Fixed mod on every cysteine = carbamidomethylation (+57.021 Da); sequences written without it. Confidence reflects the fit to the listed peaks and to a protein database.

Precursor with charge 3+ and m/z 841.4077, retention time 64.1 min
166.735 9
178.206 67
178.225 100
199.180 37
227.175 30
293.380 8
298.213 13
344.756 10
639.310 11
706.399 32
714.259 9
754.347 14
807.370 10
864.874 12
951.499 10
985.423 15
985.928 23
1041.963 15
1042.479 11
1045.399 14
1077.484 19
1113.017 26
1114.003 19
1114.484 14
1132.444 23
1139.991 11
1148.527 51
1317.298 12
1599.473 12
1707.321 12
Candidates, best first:
#1 LLAAALK[GG]SHSGNISCMDFSSNGK 0.90
PTMs: a diglycine remnant of ubiquitin on K7 | Formula: C105H172N32O36S2 | Explained intensity: 46% | Cleavages seen: 9 of 22 | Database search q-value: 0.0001 | Source protein: Transducin beta-like protein 2 (TBL2, Q9Y4P3) | Residues: 81-103 | Organism: Homo sapiens | Measured neutral mass: 2521.201 Da | Residues the ladder does not order: K7-I13, C15-M16, F18-K23
Fragment matches: 1148.527 = y(21)++; 199.180 = a(2); 227.175 = b(2); 1113.017 = y(20)++; 1132.444 = y(10); 985.928 = y(17)++ iso1; 1077.484 = y(19)++; 985.423 = y(17)++; 1041.963 = y(18)++; 1045.399 = y(9); 754.347 = y(7); 298.213 = b(3); 1139.991 = y(21)-NH3++; 639.310 = y(6)

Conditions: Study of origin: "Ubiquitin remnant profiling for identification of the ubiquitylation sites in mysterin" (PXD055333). Sample from Homo sapiens. Sample conditions: strain: HEK293T; material: cells; genotype: mysterin RING finger mutant (H4014N) overexpression; extract: K-ε-GG ubiquitin remnant peptide enrichment. Enzyme used for proteolysis: trypsin. Fragment spectra were generated by HCD and measured on Orbitrap Fusion Lumos.